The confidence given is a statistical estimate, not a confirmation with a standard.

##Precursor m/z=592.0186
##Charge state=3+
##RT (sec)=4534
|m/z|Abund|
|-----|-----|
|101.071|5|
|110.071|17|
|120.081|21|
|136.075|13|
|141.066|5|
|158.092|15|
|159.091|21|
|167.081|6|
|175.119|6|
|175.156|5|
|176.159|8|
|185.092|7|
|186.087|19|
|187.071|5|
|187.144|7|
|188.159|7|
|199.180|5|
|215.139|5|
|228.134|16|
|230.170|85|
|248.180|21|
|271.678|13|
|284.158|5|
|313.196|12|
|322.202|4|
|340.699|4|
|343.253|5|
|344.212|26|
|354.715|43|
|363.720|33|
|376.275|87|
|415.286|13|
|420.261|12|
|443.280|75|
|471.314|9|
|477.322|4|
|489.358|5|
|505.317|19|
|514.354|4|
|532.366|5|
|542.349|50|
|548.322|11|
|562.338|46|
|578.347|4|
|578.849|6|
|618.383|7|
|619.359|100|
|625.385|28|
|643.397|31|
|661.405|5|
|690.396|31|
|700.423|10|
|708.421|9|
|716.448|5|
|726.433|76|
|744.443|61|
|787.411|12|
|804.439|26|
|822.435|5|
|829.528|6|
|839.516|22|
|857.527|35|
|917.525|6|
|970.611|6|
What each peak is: 376.28 is y1; 505.32 is y2; 562.34 is y3; 619.36 is y4; 690.40 is y5; 804.44 is y6; 917.53 is y7; 344.21 is b1; 443.28 is b2; 542.35 is b3; 643.40 is b4; 744.44 is b5; 857.53 is b6; 970.61 is b7; 787.41 is y6-NH3; 625.39 is b4-H2O; 726.43 is b5-H2O; 839.52 is b6-H2O; 415.29 is a2; 514.35 is a3; 716.45 is a5; 829.53 is a6; 158.09 is int NA-CO; 186.09 is int NA; 187.07 is int GE; 187.14 is int TL-CO; 215.14 is int TL; 228.13 is int LN; 230.17 is intact tag
Top hit: (+229.16)-NVVTTLLNAGGEK(+229.16)
ID confidence: 99%
Modified residues: a TMT 6/10/11-plex tag on the N-terminus and a TMT 6/10/11-plex tag on K13 | Calculated mass: 1773.0402 Da | Explained intensity: 72% | Neutral mass: 1773.034 Da

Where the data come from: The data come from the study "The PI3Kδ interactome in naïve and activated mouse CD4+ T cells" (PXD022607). The sample comes from Mus musculus. Experimental condition: material: CD4+ T cell blasts; extract: streptavidin affinity purification; mixed: p110δ-AviTag vs control pull-down, unstimulated vs TCR-stimulated. Proteolysis was carried out with trypsin. These are HCD spectra acquired on Q Exactive Plus.